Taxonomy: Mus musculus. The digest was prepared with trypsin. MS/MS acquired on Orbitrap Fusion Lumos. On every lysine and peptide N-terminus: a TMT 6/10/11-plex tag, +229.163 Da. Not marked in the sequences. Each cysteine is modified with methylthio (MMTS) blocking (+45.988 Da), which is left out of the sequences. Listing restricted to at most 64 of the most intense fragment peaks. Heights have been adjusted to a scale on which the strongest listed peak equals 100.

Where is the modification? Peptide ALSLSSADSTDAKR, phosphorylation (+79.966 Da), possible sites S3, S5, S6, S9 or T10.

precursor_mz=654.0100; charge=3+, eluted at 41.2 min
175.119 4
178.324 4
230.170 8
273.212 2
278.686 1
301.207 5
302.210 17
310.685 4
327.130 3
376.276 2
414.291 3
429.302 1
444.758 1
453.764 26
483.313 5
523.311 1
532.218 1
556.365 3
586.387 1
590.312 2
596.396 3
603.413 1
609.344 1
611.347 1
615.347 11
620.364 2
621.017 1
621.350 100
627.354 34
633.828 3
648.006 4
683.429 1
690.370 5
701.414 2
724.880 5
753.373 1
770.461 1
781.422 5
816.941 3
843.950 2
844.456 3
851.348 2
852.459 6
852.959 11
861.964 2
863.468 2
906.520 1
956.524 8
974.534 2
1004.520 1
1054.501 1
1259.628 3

The site of modification is S3; the peptide is ALS[Phospho]LSSADSTDAKR. A modification at S3 accounts for y10++ at 633.828 and y11++ at 690.370, whereas one at S5 does not. ion(s): y9++ at 590.312, y10++ at 633.828 and y11++ at 690.370 | fits: S3 | does not fit: S6. A modification at S3 accounts for y6++ at 453.764, y10++ at 633.828 and y11++ at 690.370, whereas one at S9 does not.

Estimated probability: 99%
Peak annotations:
* 175.119 = y1 +R
* 603.413 = y3 +AK
* 302.210 = y3++
* 906.520 = y6 +STD
* 453.764 = y6++
* 590.312 = y9++ +SAD
* 633.828 = y10++ +S
* 690.370 = y11++ +L
* 301.207 = b1 +A
* 414.291 = b2 +L
* 1054.501 = b8
* 586.387 = y3-NH3
* 701.414 = y4-NH3
* 444.758 = y6-H2O++
* 1004.520 = y7-NH3
* 724.880 = y12-H3PO4++
* 781.422 = y13-H3PO4++
* 483.313 = b3-H3PO4
* 596.396 = b4-H3PO4
* 683.429 = b5-H3PO4
* 770.461 = b6-H3PO4
* 956.524 = b8-H3PO4
* 1259.628 = b11-H3PO4
* 273.212 = a1
* 621.350 = p-H3PO4+++
* 648.006 = p-H2O+++
* 429.302 = internal AK
* 230.170 = tag ion